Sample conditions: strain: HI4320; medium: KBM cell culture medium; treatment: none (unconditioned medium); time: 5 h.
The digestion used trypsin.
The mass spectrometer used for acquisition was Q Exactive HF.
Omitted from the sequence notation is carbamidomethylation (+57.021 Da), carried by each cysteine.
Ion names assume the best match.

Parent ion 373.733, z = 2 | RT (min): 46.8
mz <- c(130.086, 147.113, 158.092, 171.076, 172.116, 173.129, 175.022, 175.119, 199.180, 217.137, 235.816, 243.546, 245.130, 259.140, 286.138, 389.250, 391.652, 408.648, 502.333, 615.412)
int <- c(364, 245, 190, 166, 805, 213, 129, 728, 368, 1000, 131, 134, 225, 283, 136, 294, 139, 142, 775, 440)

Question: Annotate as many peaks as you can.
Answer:
y1: 147.113
y5: 502.333
y6: 615.412
b2: 245.130
y1-NH3: 130.086
a2: 217.137

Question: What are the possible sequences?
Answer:
* MLKIGGK (0.90)

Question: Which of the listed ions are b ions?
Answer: b2.

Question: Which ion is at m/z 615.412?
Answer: Peak at m/z 615.412, assigned y6: the last 6 residues (LKIGGK), charge 1+.